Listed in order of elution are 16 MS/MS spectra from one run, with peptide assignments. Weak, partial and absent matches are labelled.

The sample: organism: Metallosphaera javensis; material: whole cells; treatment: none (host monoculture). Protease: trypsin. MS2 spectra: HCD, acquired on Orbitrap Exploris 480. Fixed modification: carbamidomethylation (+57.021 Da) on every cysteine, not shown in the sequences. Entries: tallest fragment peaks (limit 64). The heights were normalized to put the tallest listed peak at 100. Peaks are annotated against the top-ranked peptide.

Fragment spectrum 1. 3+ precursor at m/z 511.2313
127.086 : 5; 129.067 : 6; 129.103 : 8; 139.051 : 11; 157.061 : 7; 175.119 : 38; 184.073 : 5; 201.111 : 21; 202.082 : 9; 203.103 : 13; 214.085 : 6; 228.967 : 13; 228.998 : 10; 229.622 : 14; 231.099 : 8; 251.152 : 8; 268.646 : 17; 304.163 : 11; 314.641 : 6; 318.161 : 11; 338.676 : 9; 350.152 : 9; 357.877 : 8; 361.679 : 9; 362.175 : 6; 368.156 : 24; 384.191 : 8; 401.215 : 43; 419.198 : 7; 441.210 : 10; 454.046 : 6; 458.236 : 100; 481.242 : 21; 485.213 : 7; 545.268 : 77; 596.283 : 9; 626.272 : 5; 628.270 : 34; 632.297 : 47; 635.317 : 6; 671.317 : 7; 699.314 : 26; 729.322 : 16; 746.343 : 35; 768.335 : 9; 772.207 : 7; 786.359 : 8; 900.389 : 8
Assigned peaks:
m/z 175.119: y1
m/z 304.163: y2
m/z 401.215: y3
m/z 201.111: y3^2
m/z 458.236: y4
m/z 229.622: y4^2
m/z 545.268: y5
m/z 632.297: y6
m/z 746.343: y7
m/z 231.099: b2
m/z 368.156: b3
m/z 481.242: b4
m/z 314.641: b5^2
m/z 699.314: b6
m/z 900.389: b8
m/z 384.191: y3-NH3
m/z 441.210: y4-NH3
m/z 729.322: y7-NH3
m/z 635.317: b6-CH4SO
m/z 768.335: b7-H2O
m/z 485.213: b9-H2O^2
m/z 203.103: a2
m/z 671.317: a6
m/z 184.073: internal SN-H2O
m/z 202.082: internal SN
m/z 251.152: internal HL
m/z 419.198: internal LM(+15.99)AS
Peptide candidates:
1) TEHLM(+15.99)ASNSSGPER | near certain
Bonds covered: 12 of 13

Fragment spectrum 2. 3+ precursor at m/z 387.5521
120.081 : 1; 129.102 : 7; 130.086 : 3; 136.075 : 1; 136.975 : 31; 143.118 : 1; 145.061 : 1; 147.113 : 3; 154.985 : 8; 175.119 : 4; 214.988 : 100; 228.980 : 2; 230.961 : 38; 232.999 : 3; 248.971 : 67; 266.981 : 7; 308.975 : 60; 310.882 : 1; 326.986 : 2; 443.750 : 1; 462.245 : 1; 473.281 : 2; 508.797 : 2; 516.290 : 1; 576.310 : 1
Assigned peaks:
m/z 147.113: y1
m/z 576.310: y4
m/z 473.281: y8^2
m/z 508.797: y9^2
m/z 145.061: b2
m/z 129.102: y1-H2O
m/z 130.086: y1-NH3
Peptide candidates:
1) GSAGALKDKWK | very likely
Bonds covered: 4 of 10

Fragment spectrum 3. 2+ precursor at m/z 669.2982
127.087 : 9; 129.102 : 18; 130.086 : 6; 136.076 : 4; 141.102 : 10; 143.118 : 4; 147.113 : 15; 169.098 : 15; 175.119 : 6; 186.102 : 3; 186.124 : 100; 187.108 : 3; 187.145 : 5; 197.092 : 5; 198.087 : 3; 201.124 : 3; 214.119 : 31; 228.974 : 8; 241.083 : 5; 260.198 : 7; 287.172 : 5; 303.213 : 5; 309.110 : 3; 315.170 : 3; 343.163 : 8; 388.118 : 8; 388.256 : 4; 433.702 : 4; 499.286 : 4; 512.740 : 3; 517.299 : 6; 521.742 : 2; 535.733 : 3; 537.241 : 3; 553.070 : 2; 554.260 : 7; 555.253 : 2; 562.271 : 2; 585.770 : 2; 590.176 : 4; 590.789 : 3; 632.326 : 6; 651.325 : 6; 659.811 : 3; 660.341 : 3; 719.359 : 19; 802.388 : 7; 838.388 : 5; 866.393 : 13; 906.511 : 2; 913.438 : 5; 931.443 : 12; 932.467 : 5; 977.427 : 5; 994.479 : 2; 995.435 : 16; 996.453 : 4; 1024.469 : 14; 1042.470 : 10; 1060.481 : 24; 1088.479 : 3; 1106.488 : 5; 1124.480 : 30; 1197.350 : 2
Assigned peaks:
m/z 147.113: y1
m/z 260.198: y2
m/z 388.256: y3
m/z 719.359: y6
m/z 866.393: y7
m/z 433.702: y7^2
m/z 995.435: y8
m/z 1124.480: y9
m/z 214.119: b2
m/z 343.163: b3
m/z 129.102: y1-H2O
m/z 130.086: y1-NH3
m/z 931.443: y8-CH4SO
m/z 977.427: y8-H2O
m/z 1060.481: y9-CH4SO
m/z 197.092: b2-NH3
m/z 186.124: a2
m/z 315.170: a3
Peptide candidates:
1) NVEEM(+15.99)TDDQLK | near certain
Bonds covered: 7 of 10

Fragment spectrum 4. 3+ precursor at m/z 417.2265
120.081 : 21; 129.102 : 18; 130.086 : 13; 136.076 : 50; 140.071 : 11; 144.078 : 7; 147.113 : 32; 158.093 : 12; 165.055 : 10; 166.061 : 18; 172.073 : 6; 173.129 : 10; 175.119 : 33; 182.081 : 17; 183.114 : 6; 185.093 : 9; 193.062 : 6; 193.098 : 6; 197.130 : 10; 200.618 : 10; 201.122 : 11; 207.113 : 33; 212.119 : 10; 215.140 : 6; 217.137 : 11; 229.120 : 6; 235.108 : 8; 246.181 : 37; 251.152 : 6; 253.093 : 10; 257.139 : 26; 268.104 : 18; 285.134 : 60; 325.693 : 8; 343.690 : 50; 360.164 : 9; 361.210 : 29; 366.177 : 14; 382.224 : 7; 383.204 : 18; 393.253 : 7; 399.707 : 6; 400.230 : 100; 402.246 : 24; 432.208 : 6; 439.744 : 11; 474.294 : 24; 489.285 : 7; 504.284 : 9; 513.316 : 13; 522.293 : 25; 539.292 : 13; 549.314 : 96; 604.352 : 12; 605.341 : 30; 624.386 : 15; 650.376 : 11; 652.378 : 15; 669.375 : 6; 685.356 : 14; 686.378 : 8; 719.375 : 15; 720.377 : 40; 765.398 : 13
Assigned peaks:
m/z 175.119: y1
m/z 400.230: y4
m/z 200.618: y4^2
m/z 513.316: y5
m/z 650.376: y6
m/z 325.693: y6^2
m/z 765.398: y7
m/z 383.204: y7^2
m/z 439.744: y8^2
m/z 489.285: y9^2
m/z 172.073: b2
m/z 158.093: y1-NH3
m/z 144.078: a2
m/z 366.177: internal IDH
Peptide candidates:
1) NGTVIDHIPAGR | near certain
Bonds covered: 8 of 11

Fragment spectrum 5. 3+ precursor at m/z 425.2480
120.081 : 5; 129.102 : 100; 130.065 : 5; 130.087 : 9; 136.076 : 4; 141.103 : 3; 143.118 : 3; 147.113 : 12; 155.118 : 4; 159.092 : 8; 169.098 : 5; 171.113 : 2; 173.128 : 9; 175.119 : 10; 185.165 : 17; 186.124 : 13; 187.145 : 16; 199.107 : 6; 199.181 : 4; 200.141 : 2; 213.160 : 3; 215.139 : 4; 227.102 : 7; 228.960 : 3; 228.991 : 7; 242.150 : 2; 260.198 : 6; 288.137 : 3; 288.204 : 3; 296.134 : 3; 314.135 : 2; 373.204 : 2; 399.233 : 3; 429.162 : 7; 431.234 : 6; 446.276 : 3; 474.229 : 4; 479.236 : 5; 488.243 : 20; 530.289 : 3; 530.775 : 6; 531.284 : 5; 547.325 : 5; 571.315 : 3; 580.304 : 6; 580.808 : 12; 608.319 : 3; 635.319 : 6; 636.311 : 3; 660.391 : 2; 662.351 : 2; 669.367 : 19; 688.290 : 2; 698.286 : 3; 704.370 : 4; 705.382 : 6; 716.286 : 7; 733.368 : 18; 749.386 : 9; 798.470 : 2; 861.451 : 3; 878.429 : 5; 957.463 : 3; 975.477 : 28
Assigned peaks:
m/z 175.119: y1
m/z 288.204: y2
m/z 636.311: y5
m/z 733.368: y6
m/z 861.451: y7
m/z 431.234: y7^2
m/z 531.284: y9^2
m/z 213.160: b2
m/z 669.367: y6-CH4SO
m/z 399.233: y7-CH4SO^2
m/z 185.165: a2
Peptide candidates:
1) LVSLKPNM(+15.99)SLR | very likely
Bonds covered: 6 of 10

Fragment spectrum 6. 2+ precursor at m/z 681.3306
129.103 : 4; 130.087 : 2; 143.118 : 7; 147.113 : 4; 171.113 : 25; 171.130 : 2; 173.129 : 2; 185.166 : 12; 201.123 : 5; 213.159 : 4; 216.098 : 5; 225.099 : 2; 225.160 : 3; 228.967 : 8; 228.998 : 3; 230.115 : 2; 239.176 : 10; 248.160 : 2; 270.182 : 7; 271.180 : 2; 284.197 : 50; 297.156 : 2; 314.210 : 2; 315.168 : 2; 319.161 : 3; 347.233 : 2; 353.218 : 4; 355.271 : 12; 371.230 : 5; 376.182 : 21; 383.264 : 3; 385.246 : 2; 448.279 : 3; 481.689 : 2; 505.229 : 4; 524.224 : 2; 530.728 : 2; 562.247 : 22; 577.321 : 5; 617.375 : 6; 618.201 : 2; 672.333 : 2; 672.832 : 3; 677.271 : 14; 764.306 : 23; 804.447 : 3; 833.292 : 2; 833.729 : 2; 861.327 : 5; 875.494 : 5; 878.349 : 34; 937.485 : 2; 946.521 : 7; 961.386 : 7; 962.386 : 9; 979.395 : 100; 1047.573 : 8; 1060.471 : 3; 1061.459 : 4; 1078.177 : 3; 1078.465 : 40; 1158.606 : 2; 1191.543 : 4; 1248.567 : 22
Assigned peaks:
m/z 147.113: y1
m/z 319.161: y3
m/z 376.182: y4
m/z 505.229: y5
m/z 562.247: y6
m/z 677.271: y7
m/z 764.306: y8
m/z 878.349: y9
m/z 979.395: y10
m/z 1078.465: y11
m/z 1191.543: y12
m/z 1248.567: y13
m/z 171.113: b2
m/z 284.197: b3
m/z 383.264: b4
m/z 129.103: y1-H2O
m/z 130.087: y1-NH3
m/z 861.327: y9-NH3
m/z 961.386: y10-H2O
m/z 481.689: y10-NH3^2
m/z 530.728: y11-H2O^2
m/z 143.118: a2
m/z 355.271: a4
m/z 173.129: internal VT-CO
m/z 185.166: internal LV-CO
m/z 201.123: internal VT
m/z 213.159: internal LV
m/z 216.098: internal TN
m/z 270.182: internal GLV
m/z 314.210: internal LVT
m/z 371.230: internal GLVT
m/z 962.386: y10-H2O 13C
Peptide candidates:
1) LGLVTNSDGEGGDK | near certain
Bonds covered: 12 of 13
Further peaks fit a co-eluting peptide: VSQTAANIETVTK (2+, m/z 681.37): y2 248.160, b3 315.168, y4 448.279, y5 577.321, b7 672.333, y7 804.447, y9 946.521, y10 1047.573

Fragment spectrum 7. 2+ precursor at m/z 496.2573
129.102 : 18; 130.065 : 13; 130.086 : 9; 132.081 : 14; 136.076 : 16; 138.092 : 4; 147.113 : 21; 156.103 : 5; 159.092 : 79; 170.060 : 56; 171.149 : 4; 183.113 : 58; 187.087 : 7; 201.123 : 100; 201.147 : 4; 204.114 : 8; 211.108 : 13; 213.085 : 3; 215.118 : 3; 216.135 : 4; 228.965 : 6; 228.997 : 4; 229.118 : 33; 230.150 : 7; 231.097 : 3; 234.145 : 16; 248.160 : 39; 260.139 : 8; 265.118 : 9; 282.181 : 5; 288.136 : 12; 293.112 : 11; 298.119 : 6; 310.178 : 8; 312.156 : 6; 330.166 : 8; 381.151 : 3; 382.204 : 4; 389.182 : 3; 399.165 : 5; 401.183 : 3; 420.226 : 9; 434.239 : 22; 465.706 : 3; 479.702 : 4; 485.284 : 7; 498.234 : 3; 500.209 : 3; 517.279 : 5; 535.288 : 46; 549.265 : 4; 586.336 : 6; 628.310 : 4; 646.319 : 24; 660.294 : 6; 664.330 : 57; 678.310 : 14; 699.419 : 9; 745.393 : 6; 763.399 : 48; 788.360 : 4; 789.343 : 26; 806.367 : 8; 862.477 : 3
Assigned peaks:
m/z 147.113: y1
m/z 248.160: y2
m/z 434.239: y3
m/z 535.288: y4
m/z 664.330: y5
m/z 763.399: y6
m/z 382.204: y6^2
m/z 229.118: b2
m/z 129.102: y1-H2O
m/z 130.086: y1-NH3
m/z 230.150: y2-H2O
m/z 517.279: y4-H2O
m/z 646.319: y5-H2O
m/z 745.393: y6-H2O
m/z 211.108: b2-H2O
m/z 310.178: b3-H2O
m/z 201.123: a2
m/z 213.085: internal ET-H2O
m/z 231.097: internal ET
m/z 260.139: internal TW-CO
m/z 288.136: internal TW
m/z 312.156: internal VET-H2O
m/z 330.166: internal VET
m/z 389.182: internal TWT
m/z 159.092: Imm-W
Peptide candidates:
1) EVVETWTK | near certain
Bonds covered: 6 of 7
Further peaks fit a co-eluting peptide: WQEEWSK (2+, m/z 496.73): y2 234.145, y3 420.226, y4 549.265, y5 678.310, y6 806.367

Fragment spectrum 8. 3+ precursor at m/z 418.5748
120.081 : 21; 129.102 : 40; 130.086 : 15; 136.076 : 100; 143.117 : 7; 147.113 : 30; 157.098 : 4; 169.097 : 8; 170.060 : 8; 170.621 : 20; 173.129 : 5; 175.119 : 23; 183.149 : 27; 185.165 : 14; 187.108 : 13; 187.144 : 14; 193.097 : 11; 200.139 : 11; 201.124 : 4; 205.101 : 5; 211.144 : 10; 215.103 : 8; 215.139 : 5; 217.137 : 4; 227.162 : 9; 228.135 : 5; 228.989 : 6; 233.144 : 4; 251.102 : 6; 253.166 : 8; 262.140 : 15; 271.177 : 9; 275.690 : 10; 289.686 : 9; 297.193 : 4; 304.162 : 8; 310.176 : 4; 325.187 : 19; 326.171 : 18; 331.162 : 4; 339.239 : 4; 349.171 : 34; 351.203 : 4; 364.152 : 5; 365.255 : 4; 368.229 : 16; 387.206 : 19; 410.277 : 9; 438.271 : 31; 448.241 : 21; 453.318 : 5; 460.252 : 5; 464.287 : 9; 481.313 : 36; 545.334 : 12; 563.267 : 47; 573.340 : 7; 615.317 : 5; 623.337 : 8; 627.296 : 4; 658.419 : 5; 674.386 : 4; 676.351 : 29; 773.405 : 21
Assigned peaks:
m/z 147.113: y1
m/z 262.140: y2
m/z 349.171: y3
m/z 448.241: y4
m/z 563.267: y5
m/z 676.351: y6
m/z 773.405: y7
m/z 387.206: y7^2
m/z 200.139: b2
m/z 271.177: b3
m/z 368.229: b4
m/z 481.313: b5
m/z 289.686: b6^2
m/z 129.102: y1-H2O
m/z 130.086: y1-NH3
m/z 331.162: y3-H2O
m/z 253.166: b3-H2O
m/z 351.203: b4-NH3
m/z 464.287: b5-NH3
m/z 453.318: a5
m/z 297.193: internal KAP
m/z 326.171: internal PLD
m/z 410.277: internal KAPL
m/z 627.296: internal PLDVSD
Peptide candidates:
1) AKAPLPLDVSDK | near certain
Bonds covered: 10 of 11

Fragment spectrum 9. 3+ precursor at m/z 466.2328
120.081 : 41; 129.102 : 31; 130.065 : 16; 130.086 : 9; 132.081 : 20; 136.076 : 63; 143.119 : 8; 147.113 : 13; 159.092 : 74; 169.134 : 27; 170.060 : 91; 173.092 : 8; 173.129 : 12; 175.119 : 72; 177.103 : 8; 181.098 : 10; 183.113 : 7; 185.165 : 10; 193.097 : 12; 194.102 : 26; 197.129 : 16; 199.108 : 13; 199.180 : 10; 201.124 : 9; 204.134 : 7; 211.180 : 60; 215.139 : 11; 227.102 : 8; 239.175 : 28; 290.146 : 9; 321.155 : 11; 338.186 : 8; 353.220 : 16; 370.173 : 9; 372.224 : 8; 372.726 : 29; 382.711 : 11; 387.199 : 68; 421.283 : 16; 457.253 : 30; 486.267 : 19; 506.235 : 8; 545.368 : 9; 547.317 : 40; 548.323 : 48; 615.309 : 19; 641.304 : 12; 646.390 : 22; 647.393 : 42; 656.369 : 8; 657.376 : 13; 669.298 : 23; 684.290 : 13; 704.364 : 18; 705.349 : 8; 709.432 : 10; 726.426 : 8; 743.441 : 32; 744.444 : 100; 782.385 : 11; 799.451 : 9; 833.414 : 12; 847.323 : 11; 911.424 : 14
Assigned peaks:
m/z 175.119: y1
m/z 290.146: y2
m/z 387.199: y3
m/z 194.102: y3^2
m/z 486.267: y4
m/z 615.309: y5
m/z 506.235: b5
m/z 669.298: b6
m/z 782.385: b7
m/z 911.424: b8
m/z 370.173: y3-NH3
m/z 641.304: a6
m/z 136.076: Imm-Y
Peptide candidates:
1) DPVHGYIEVPDR | near certain
Bonds covered: 7 of 11

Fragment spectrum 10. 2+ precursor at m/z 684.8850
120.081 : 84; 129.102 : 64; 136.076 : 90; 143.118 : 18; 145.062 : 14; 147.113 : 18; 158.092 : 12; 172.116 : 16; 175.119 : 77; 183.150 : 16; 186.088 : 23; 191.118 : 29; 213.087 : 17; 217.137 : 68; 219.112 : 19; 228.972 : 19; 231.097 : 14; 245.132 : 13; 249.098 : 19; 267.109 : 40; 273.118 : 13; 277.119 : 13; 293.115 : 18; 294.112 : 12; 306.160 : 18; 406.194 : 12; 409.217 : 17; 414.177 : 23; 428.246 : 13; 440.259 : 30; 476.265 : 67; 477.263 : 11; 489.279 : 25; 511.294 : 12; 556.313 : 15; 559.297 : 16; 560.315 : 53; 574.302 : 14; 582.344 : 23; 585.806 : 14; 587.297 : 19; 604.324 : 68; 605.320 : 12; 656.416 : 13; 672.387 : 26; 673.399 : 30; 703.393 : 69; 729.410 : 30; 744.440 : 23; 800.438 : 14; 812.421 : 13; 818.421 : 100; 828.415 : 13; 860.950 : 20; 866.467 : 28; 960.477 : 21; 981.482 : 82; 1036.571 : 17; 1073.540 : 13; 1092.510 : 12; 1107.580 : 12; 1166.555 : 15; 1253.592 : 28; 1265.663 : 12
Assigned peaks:
m/z 147.113: y1
m/z 267.109: b2
m/z 414.177: b3
m/z 129.102: y1-H2O
m/z 249.098: b2-H2O
m/z 120.081: Imm-F
Peptide candidates:
1) EHFVALGIAGINK | very likely
Bonds covered: 3 of 12
Further peaks fit a co-eluting peptide: TYHAWGMTETEAIATVNR (3+, m/z 684.33): y1 175.119, y4 489.279, y5 560.315, y6 673.399, y7 744.440

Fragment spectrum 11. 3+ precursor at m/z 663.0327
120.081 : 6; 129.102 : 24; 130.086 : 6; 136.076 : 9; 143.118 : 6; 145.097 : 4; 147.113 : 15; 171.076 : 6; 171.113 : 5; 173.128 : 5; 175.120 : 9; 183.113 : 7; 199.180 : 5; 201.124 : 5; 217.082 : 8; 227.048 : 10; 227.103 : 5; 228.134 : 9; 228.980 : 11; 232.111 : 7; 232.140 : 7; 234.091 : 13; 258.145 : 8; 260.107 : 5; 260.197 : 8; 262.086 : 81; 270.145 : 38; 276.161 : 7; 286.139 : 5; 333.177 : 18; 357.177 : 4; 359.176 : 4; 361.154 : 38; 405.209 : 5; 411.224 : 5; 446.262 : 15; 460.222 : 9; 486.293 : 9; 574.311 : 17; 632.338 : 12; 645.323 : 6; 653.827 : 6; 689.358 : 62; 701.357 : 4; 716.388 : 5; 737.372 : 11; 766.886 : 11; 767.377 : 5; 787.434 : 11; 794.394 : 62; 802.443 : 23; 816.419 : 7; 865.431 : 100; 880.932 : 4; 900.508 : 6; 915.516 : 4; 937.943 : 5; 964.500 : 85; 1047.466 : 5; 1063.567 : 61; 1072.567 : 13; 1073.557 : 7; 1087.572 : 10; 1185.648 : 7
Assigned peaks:
m/z 175.120: y1
m/z 405.209: y3
m/z 632.338: y6
m/z 689.358: y7
m/z 802.443: y8
m/z 915.516: y9
m/z 1087.572: y11
m/z 716.388: b7
m/z 787.434: b8
m/z 900.508: b9
m/z 1072.567: b11
m/z 1185.648: b12
Peptide candidates:
1) KITTGSQALDGLLGGGIETR | very likely
Bonds covered: 9 of 19

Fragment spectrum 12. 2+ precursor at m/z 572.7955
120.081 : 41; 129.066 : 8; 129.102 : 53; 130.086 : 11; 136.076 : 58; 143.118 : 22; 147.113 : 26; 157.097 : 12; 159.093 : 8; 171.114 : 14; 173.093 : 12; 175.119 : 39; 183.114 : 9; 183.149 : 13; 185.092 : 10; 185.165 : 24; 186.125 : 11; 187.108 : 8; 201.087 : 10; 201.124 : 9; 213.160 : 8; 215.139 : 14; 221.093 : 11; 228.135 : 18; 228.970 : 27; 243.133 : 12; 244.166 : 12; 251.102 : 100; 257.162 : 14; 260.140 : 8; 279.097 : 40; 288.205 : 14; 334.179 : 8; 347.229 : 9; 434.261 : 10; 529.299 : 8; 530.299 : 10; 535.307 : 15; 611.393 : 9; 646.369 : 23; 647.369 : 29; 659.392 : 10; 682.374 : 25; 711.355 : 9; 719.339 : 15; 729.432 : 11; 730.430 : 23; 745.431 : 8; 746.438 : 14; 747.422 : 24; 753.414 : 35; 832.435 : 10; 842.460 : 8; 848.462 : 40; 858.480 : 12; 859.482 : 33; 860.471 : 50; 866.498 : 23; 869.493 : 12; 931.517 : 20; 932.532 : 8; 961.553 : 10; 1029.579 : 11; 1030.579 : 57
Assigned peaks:
m/z 147.113: y1
m/z 347.229: y3
m/z 434.261: y4
m/z 535.307: y5
m/z 682.374: y6
m/z 753.414: y7
m/z 866.498: y8
m/z 279.097: b2
m/z 129.102: y1-H2O
m/z 130.086: y1-NH3
m/z 251.102: a2
m/z 120.081: Imm-F
m/z 136.076: Imm-Y
Peptide candidates:
1) DYLAFTSSLK | near certain
Bonds covered: 7 of 9

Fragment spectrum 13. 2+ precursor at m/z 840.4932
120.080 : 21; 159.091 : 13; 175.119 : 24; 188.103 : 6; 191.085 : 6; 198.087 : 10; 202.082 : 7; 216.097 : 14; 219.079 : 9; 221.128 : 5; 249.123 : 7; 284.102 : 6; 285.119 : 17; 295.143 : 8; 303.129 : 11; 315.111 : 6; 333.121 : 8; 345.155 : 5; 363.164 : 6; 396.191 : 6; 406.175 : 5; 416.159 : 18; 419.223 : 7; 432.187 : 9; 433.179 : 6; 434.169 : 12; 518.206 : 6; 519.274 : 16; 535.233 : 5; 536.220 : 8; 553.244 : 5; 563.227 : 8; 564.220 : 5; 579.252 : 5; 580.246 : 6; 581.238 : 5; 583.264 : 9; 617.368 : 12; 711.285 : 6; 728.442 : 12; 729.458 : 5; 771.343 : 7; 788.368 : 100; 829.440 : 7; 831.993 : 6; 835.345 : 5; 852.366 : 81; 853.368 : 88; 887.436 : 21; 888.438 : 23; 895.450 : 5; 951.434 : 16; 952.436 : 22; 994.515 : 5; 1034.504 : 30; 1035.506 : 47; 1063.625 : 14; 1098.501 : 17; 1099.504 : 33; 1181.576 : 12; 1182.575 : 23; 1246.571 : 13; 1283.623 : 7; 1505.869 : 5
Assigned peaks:
m/z 175.119: y1
m/z 829.440: y7
m/z 1063.625: b10
m/z 1505.869: b14
Peptide candidates:
1) LAINALVRPDIISER | toss-up
Further peaks fit a co-eluting peptide: MSNTFFVPGDM(+15.99)NFR (2+, m/z 839.87): b2 219.079, b3 333.121, b4 434.169, b5 581.238, y4 583.264, y7 852.366, y8 951.434, y9 1098.501

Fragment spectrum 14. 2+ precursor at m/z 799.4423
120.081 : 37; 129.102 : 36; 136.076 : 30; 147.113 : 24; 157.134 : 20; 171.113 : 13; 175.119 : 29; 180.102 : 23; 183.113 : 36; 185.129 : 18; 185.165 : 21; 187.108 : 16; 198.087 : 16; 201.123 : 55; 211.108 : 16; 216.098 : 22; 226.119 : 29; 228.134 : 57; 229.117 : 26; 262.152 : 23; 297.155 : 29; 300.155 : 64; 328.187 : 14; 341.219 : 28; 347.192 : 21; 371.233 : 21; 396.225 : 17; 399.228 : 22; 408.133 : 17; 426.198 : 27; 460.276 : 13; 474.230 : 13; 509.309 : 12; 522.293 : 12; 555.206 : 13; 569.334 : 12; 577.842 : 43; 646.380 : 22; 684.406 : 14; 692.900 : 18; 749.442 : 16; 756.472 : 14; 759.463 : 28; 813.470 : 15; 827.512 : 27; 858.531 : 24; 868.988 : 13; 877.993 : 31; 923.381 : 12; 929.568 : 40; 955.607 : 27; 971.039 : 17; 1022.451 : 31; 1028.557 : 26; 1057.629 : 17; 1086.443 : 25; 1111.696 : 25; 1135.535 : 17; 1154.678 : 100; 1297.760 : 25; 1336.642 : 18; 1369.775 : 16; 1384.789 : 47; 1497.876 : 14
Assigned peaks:
m/z 147.113: y1
m/z 347.192: y3
m/z 460.276: y4
m/z 646.380: y6
m/z 759.463: y7
m/z 858.531: y8
m/z 929.568: y9
m/z 1057.629: y10
m/z 1154.678: y11
m/z 577.842: y11^2
m/z 1369.775: y14
m/z 229.117: b2
m/z 129.102: y1-H2O
m/z 569.334: y11-NH3^2
m/z 211.108: b2-H2O
m/z 426.198: b5-H2O
m/z 201.123: a2
m/z 198.087: internal GGT-H2O
m/z 216.098: internal GGT
m/z 297.155: internal PQA
m/z 396.225: internal PQAV
m/z 509.309: internal PQAVL
Peptide candidates:
1) EVGGTPQAVLSVIAEK | near certain
Bonds covered: 10 of 15

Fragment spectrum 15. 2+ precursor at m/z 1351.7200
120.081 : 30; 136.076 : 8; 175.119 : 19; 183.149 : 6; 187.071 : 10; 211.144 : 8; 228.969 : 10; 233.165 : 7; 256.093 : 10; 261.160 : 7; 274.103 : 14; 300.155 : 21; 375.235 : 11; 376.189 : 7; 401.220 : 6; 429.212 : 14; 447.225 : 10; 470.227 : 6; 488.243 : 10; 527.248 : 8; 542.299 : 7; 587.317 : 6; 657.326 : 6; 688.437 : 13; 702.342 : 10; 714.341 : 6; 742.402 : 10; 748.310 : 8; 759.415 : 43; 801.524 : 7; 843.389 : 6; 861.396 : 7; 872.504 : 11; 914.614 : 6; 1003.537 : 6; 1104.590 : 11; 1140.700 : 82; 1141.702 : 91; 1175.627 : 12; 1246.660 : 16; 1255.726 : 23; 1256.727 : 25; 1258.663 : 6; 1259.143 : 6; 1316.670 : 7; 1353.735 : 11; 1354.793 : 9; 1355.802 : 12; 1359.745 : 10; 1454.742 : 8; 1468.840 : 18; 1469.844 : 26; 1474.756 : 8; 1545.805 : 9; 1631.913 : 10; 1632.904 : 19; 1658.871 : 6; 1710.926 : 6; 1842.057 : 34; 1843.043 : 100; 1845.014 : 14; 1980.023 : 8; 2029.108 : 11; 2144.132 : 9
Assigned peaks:
m/z 175.119: y1
m/z 375.235: y3
m/z 688.437: y6
m/z 801.524: y7
m/z 1140.700: y10
m/z 1255.726: y11
m/z 1354.793: y12
m/z 1468.840: y13
m/z 1631.913: y14
m/z 187.071: b2
m/z 300.155: b3
m/z 447.225: b4
m/z 861.396: b8
m/z 429.212: b4-H2O
m/z 542.299: b5-H2O
m/z 657.326: b6-H2O
m/z 714.341: b7-H2O
m/z 843.389: b8-H2O
m/z 376.189: internal FLD
m/z 587.317: internal PLYNV
m/z 702.342: internal PLYNVD
m/z 120.081: Imm-F
m/z 136.076: Imm-Y
m/z 1141.702: y10 13C
m/z 1256.727: y11 13C
m/z 1355.802: y12 13C
m/z 1469.844: y13 13C
m/z 1632.904: y14 13C
Peptide candidates:
1) EGLFLDGEPLYNVDPELLSLLSLR | near certain
Bonds covered: 13 of 23

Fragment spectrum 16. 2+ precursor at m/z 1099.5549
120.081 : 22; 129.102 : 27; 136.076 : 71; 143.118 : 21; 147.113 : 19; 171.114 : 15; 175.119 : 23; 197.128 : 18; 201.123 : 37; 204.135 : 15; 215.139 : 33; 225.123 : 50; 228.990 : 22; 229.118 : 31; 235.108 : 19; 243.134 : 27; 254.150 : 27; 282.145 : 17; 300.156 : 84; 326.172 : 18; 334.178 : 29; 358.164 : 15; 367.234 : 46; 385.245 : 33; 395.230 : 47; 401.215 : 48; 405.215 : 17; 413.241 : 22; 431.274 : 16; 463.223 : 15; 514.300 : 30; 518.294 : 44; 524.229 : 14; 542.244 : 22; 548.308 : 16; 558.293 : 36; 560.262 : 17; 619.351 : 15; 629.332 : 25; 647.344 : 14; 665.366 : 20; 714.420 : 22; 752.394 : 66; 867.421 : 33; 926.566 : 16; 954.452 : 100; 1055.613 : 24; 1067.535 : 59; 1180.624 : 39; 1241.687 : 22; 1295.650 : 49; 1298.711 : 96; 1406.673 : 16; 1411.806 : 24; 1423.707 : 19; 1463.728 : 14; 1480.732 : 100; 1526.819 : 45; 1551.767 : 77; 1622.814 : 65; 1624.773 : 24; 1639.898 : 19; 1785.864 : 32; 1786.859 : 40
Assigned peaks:
m/z 147.113: y1
m/z 518.294: y5
m/z 665.366: y6
m/z 752.394: y7
m/z 867.421: y8
m/z 954.452: y9
m/z 1067.535: y10
m/z 1180.624: y11
m/z 1295.650: y12
m/z 1423.707: y13
m/z 1480.732: y14
m/z 1551.767: y15
m/z 1622.814: y16
m/z 1785.864: y17
m/z 243.134: b2
m/z 300.156: b3
m/z 413.241: b4
m/z 647.344: b6
m/z 129.102: y1-H2O
m/z 1406.673: y13-NH3
m/z 225.123: b2-H2O
m/z 282.145: b3-H2O
m/z 395.230: b4-H2O
m/z 558.293: b5-H2O
m/z 629.332: b6-H2O
m/z 215.139: a2
m/z 385.245: a4
m/z 143.118: internal LG-CO
m/z 171.114: internal LG
m/z 201.123: internal LS
m/z 235.108: internal YA
m/z 334.178: internal GLY
m/z 405.215: internal GLYA
m/z 120.081: Imm-F
m/z 136.076: Imm-Y
m/z 1786.859: y17 13C
Peptide candidates:
1) ELGLYAAGQDLLSDSFSGNLK | near certain
Bonds covered: 16 of 20
Further peaks fit a co-eluting peptide: DIETTLDIGWEVLSILPER (2+, m/z 1100.08): y1 175.119, b2 229.118, b3 358.164, y3 401.215, y4 514.300, y6 714.420, y8 926.566, y9 1055.613, y10 1241.687, y11 1298.711, y13 1526.819, y14 1639.898